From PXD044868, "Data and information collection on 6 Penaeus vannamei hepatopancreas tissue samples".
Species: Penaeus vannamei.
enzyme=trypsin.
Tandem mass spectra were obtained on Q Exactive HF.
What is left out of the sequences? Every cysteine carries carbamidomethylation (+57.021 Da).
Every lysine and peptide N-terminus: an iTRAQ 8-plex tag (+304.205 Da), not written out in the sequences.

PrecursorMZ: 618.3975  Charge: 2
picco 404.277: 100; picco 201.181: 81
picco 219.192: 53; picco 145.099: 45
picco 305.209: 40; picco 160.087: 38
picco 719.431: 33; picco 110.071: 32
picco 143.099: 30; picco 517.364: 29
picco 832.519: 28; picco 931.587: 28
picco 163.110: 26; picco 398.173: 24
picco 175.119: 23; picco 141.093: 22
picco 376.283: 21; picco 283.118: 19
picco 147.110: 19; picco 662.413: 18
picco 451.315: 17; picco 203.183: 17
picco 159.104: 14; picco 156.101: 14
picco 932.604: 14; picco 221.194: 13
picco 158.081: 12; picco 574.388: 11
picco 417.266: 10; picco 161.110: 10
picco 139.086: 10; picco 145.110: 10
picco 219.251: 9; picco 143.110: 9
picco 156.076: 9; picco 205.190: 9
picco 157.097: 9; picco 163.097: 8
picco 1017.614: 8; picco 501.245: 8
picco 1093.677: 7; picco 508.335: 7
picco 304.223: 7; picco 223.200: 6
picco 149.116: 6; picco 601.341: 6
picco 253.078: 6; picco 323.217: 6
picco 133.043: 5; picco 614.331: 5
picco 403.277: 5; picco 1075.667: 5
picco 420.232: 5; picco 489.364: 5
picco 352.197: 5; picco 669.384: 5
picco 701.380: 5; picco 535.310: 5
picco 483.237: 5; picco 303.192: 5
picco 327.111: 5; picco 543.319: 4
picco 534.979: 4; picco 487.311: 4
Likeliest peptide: VIGPGGK
Confidence in the match: 95%
Close rivals: -
Modifications: only the fixed ones; Elemental formula: C42[13C]14H98N14[15N]2O14; Monoisotopic mass: 1234.7859 Da; Error: -4.4 ppm; Bond coverage: 5 of 6; Protein: Putative filamin-A isoform X3 (C7M84_021887, A0A423U897); Position in protein: 372-378; Species: Penaeus vannamei; Measured neutral mass: 1234.780 Da; Residues whose order the peaks leave open: P4-G5
Peak annotations:
* 305.209 = cleaved tag
* 376.283 = a1
* 404.277 = b1
* 451.315 = y1
* 489.364 = a2
* 508.335 = y2
* 517.364 = b2
* 574.388 = b3
* 662.413 = y4
* 719.431 = y5
* 832.519 = y6